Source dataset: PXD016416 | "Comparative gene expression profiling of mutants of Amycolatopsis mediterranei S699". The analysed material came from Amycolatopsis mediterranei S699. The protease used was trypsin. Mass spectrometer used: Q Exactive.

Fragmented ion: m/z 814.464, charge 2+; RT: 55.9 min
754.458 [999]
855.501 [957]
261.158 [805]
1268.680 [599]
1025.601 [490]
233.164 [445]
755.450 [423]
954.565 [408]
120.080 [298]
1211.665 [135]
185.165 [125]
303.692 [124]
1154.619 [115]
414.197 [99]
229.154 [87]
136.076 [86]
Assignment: LFVGGEAVTPAGLQLR
Reliability: 0.90
Modifications: none; Chemical formula: C74H122N20O21; Calculated mass: 1626.9093 Da; Protein match: Dipeptidyl-peptidase 4 (RAM_13660, A0A9R0U859); Residues: 338-353; Neutral mass: 1626.913 Da
Ions assigned:
| m/z | ion |
|---|---|
| 754.458 | y(7) |
| 855.501 | y(8) |
| 954.565 | y(9) |
| 1025.601 | y(10) |
| 1211.665 | y(12) |
| 1268.680 | y(13) |
| 261.158 | b(2) |
| 233.164 | a(2) |
| 120.080 | immonium F |